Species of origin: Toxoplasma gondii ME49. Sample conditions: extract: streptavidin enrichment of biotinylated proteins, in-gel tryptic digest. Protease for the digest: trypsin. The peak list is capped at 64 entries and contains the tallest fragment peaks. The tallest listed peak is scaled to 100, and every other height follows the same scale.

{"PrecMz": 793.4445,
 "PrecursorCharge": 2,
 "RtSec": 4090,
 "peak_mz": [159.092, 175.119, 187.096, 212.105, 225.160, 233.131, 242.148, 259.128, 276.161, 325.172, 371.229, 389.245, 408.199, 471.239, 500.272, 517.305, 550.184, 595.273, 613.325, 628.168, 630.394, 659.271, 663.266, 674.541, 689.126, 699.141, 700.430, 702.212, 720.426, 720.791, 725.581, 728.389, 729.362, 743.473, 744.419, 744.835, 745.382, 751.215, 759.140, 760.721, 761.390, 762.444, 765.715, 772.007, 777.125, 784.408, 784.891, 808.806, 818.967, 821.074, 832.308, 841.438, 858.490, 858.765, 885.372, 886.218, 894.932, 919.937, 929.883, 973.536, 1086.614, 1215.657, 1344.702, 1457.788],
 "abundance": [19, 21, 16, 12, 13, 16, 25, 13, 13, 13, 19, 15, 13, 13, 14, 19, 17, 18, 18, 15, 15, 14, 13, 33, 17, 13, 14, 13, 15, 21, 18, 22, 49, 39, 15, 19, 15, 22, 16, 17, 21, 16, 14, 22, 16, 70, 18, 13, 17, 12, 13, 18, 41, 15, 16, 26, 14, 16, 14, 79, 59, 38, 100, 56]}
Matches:
1. KLEEIDDLLQLTR, 99%
Modifications: none | Calculated monoisotopic mass: 1584.8723 Da | Error: +1.4 ppm | Bond coverage: 10 of 12 | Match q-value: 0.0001 | Protein: MAG1 (MAG1, S8F4K6) | Residues: 273-285 | Order taken from the database: Q10-T12
Fragment ions: y1 175.119 | b2-NH3 225.160 | b3 371.229 | b4 500.272 | y4 517.305 | y5 630.394 | b6 728.389 | y6 743.473 | y8 973.536 | y9 1086.614 | y10 1215.657 | y11 1344.702 | y12 1457.788